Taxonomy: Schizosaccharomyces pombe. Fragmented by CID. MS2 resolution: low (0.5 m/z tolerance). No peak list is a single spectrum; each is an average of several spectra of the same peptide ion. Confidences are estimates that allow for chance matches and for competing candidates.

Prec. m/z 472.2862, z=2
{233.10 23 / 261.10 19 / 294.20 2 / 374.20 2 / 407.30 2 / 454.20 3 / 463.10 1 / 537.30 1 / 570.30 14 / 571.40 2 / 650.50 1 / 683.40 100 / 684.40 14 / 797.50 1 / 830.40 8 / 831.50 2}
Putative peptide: LFLYIFK
ID confidence: almost certain
Other contenders: none
Mods: none
Theoretical neutral mass: 942.5579 Da
Protein's organism: Schizosaccharomyces pombe
Order not fixed by the main ion series: none
Labelled peaks:
a(2): 233.10
b(2): 261.10
y(2): 294.20
b(3): 374.20
y(3): 407.30
b(4): 537.30
y(4): 570.30
y(4) isotope: 571.40
y(5): 683.40
y(5) isotope: 684.40
b(6): 797.50
y(6): 830.40
y(6) isotope: 831.50